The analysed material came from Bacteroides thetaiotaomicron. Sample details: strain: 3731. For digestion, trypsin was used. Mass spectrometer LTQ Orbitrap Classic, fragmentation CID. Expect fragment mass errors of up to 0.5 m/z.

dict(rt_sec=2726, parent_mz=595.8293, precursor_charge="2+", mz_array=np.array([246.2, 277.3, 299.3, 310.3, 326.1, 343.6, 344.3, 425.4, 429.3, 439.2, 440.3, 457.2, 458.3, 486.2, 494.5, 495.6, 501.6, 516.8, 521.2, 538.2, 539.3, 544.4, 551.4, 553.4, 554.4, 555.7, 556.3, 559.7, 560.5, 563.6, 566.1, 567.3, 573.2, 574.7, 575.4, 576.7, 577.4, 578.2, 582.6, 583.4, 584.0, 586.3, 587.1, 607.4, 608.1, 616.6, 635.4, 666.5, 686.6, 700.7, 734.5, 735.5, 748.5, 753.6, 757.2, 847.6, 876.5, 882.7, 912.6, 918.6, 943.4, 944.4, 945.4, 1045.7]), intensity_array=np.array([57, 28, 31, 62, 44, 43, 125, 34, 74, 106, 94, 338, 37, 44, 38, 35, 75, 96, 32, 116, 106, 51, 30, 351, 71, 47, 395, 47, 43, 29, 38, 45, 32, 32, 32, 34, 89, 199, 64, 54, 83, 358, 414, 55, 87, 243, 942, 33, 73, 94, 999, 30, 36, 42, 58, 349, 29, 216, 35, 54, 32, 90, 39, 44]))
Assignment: SANAIVPISYR
Probability: 99%
PTMs: none | Elemental formula: C53H87N15O16 | Matched intensity: 53% | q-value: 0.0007 | Neutral mass: 1189.644 Da | Residues the ladder does not order: S1-A2, P7-I8, S9-R11
Assigned peaks: y3 = 425.4, y5 = 635.4, y6 = 734.5, y7 = 847.6, y8 = 918.6, y9 2+ = 516.8, b4 = 344.3, b5 = 457.2, b6 = 556.3, y4-NH3 = 521.2, b5-H2O = 439.2, b8-H2O = 748.5, a5 = 429.3, prec-H2O 2+ = 587.1, b5 isotope = 458.3, y6 isotope = 735.5